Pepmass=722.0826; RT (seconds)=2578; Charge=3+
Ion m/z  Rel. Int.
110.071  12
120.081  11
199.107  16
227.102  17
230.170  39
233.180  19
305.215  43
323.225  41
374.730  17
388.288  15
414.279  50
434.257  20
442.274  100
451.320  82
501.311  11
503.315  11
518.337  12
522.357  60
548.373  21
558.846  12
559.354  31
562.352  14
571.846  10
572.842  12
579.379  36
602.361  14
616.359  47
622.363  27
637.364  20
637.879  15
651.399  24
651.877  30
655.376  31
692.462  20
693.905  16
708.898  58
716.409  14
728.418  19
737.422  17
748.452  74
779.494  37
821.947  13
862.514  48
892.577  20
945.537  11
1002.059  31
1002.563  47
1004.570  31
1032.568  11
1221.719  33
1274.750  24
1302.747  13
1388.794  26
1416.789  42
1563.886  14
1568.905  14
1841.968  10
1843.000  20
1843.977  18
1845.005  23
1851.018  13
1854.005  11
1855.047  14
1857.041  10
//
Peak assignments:
451.320	y1
522.357	y2
651.399	y3
748.452	y4
374.730	y4++
518.337	b2
572.842	b8++
616.359	b9++
1302.747	b10
651.877	b10++
1416.789	b11
708.898	b11++
821.947	b13++
501.311	b2-NH3
1274.750	a10
1388.794	a11
716.409	p-NH3+++
120.081	immonium F
305.215	intact tag
Best hit: [TMTpro]-GRPPIATFSANPEAK[TMTpro] (99%)
Molecular formula: C85[13C]14H160N22[15N]4O27
Calculated mass: 2163.2297 Da
Bond coverage: 8 of 14
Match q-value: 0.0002
Neutral mass: 2163.226 Da
Order taken from the database: G1-R2, P3-F8

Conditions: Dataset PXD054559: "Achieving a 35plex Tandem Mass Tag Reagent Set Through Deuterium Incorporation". The origin of the sample is Homo sapiens. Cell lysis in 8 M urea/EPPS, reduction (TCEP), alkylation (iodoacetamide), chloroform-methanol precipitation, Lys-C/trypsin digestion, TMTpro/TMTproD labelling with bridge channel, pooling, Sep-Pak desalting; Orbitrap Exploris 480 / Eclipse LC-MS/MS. Conditions of this sample: material: cells. The enzyme used for digestion was trypsin. The technique used to fragment the peptides was HCD.